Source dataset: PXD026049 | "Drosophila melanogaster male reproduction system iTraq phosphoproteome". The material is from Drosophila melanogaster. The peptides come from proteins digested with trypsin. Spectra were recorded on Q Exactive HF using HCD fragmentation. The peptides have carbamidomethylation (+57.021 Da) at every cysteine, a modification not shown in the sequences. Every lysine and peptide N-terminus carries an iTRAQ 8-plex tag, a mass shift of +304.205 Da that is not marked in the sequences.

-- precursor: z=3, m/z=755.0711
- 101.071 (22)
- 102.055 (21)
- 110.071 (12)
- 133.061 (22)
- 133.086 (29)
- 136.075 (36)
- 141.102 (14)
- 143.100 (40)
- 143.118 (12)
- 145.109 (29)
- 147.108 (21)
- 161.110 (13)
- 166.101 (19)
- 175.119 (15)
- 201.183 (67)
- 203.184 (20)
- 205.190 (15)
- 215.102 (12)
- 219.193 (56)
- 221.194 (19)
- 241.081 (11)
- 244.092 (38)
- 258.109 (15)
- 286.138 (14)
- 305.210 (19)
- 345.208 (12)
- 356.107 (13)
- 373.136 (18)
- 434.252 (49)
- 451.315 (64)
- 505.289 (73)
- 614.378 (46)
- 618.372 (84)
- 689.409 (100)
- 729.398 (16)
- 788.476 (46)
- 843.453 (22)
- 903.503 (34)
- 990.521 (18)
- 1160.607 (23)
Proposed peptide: EAIAVDQELFNDYK
Probability: 99%
Chemical formula: C88[13C]14H159N23[15N]2O32
Monoisotopic mass: 2262.1993 Da
Mass error: -3.5 ppm
Intensity explained: 64%
Cleavages seen: 12 of 13
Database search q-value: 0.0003
Protein match: NAD(P)H-hydrate epimerase (Naxe, Q9W2Y3)
Organism: Drosophila melanogaster
Order not shown by the fragments: Q7-E8
Annotated peaks:
- 101.071 (22) = immonium Q
- 102.055 (21) = immonium E
- 110.071 (12) = n/a
- 133.061 (22) = n/a
- 133.086 (29) = n/a
- 136.075 (36) = immonium Y
- 141.102 (14) = n/a
- 143.100 (40) = n/a
- 143.118 (12) = n/a
- 145.109 (29) = n/a
- 147.108 (21) = n/a
- 161.110 (13) = n/a
- 166.101 (19) = n/a
- 175.119 (15) = n/a
- 201.183 (67) = n/a
- 203.184 (20) = n/a
- 205.190 (15) = n/a
- 215.102 (12) = internal VD
- 219.193 (56) = n/a
- 221.194 (19) = n/a
- 241.081 (11) = n/a
- 244.092 (38) = internal DQ
- 258.109 (15) = internal QE
- 286.138 (14) = internal AVD
- 305.210 (19) = whole tag
- 345.208 (12) = n/a
- 356.107 (13) = n/a
- 373.136 (18) = internal DQE
- 434.252 (49) = b_1
- 451.315 (64) = y_1
- 505.289 (73) = b_2
- 614.378 (46) = y_2
- 618.372 (84) = b_3
- 689.409 (100) = b_4
- 729.398 (16) = y_3
- 788.476 (46) = b_5
- 843.453 (22) = y_4
- 903.503 (34) = b_6
- 990.521 (18) = y_5
- 1160.607 (23) = b_8